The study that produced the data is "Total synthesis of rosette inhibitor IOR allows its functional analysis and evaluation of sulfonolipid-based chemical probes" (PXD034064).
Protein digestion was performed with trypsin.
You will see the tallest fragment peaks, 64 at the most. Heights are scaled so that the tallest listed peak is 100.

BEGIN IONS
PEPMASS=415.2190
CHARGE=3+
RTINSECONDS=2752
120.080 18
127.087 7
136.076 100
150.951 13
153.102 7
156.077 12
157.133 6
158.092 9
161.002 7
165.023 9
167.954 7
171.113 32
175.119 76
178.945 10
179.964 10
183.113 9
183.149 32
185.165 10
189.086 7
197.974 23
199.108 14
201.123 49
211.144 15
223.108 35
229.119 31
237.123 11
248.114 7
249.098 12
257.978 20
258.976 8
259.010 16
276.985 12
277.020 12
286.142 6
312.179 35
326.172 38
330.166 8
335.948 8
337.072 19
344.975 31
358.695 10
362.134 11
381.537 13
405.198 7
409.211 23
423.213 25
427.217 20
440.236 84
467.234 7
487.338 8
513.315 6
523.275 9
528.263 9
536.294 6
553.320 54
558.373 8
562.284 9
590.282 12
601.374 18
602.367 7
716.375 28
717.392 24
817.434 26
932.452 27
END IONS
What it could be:
* TPLDTYIQHR (confident)
Modified residues: none | Calculated monoisotopic mass: 1242.6357 Da | Share of listed intensity explained: 63% | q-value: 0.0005 | Organism: Salpingoeca rosetta | Stretches of unproven order: none
Annotated peaks: 136.076 immonium Y, 440.236 y3, 175.119 y1, 553.320 y4, 201.123 internal-LD-CO, 326.172 internal-PLD, 312.179 y2, 183.149 internal-PL-CO, 171.113 a2, 229.119 internal-LD, 716.375 y5, 932.452 y7, 817.434 y6, 423.213 y3-NH3, 409.211 precursor-H2O^3, 427.217 b4, 211.144 internal-PL, 199.108 b2, 381.537 y9^3, 590.282 internal-PLDTY, 358.695 y5^2, 158.092 y1-NH3, 528.263 b5, 523.275 y8^2, 330.166 internal-LDT, 536.294 y4-NH3